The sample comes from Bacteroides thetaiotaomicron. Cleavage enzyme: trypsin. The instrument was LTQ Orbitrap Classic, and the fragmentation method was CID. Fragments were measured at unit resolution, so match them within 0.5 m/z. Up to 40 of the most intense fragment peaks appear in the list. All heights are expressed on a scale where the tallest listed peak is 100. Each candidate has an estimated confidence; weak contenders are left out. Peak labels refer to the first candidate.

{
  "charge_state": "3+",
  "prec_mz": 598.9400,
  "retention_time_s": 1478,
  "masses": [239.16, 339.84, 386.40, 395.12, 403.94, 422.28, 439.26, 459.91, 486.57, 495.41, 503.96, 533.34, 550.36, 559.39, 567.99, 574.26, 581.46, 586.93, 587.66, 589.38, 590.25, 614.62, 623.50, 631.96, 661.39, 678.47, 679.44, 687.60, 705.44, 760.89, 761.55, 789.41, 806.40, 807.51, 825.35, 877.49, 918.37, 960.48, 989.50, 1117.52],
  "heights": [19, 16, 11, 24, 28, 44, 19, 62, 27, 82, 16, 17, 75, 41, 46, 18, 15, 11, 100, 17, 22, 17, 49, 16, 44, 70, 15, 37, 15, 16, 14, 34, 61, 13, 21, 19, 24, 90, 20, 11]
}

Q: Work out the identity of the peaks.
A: 422.28 is y3 +M(+15.99)QK, 550.36 is y4 +Q, 678.47 is y5 +Q, 339.84 is y5++, 806.40 is y6 +Q, 403.94 is y6++, 877.49 is y7 +A, 439.26 is y7++, 503.96 is y8++ +E, 567.99 is y9++ +Q, 631.96 is y10++ +Q, 705.44 is y11++ +F, 533.34 is b4, 661.39 is b5 +Q, 789.41 is b6 +Q, 918.37 is b7 +E, 459.91 is b7++, 989.50 is b8 +A, 495.41 is b8++, 1117.52 is b9 +Q, 559.39 is b9++, 623.50 is b10++ +Q, 687.60 is b11++ +Q, 486.57 is b8-H2O++, 614.62 is b10-H2O++, 679.44 is y5 M+1, 807.51 is y6 M+1

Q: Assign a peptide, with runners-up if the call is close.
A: {"QEQFQQEAQQQM(+15.99)QK": "confident"}

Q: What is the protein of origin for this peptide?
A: Membrane protein (BatF92_02180, A0A0P0F000), residues 99 to 112.

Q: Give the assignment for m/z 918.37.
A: It is b7 at m/z 918.37: the first 7 residues (QEQFQQE), charge 1+.

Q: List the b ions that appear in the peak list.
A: b4, b5, b6, b7, b8, b9, b10 and b11.